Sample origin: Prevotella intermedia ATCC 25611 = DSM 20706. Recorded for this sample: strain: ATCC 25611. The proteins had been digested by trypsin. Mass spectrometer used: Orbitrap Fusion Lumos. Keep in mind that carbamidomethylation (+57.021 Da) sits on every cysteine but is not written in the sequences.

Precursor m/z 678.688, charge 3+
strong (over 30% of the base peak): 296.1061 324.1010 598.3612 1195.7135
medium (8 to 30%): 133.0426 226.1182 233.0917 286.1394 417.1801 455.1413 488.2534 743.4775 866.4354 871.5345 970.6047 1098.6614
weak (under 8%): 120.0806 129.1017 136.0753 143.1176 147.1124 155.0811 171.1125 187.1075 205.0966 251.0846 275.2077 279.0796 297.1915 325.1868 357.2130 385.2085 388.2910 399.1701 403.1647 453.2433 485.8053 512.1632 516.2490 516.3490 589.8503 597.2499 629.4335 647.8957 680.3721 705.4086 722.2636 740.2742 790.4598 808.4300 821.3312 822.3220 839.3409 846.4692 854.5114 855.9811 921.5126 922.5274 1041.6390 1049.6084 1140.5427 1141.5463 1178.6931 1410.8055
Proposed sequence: CYMGIDVPGAVQNIQLKK (99%)
Theoretical neutral mass: 2033.0438 Da; Bonds covered: 16 of 17; Observed mass: 2033.042 Da; Residues the ladder does not order: C1-Y2
Fragment annotation:
* 147.11 = y(1) +K
* 275.21 = y(2) +K
* 388.29 = y(3) +L
* 516.35 = y(4) +Q
* 629.43 = y(5) +I
* 743.48 = y(6) +N
* 871.53 = y(7) +Q
* 970.60 = y(8) +V
* 485.81 = y(8)^2+
* 1041.64 = y(9) +A
* 1098.66 = y(10) +G
* 1195.71 = y(11) +P
* 598.36 = y(11)^2+
* 647.90 = y(12)^2+ +V
* 705.41 = y(13)^2+ +D
* 790.46 = y(15)^2+ +GI
* 855.98 = y(16)^2+ +M
* 324.10 = b(2) +CY
* 455.14 = b(3) +M
* 512.16 = b(4) +G
* 740.27 = b(6) +ID
* 839.34 = b(7) +V
* 129.10 = y(1)-18
* 854.51 = y(7)-17
* 1178.69 = y(11)-17
* 589.85 = y(11)-17^2+
* 722.26 = b(6)-18
* 821.33 = b(7)-18
* 133.04 = a(1)
* 296.11 = a(2)
* 143.12 = internal GI-28
* 155.08 = internal PG
* 171.11 = internal GI
* 226.12 = internal PGA
* 286.14 = internal GID
* 325.19 = internal VPGA
* 385.21 = internal GIDV
* 417.18 = internal MGID
* 453.24 = internal PGAVQ
* 136.08 = immonium Y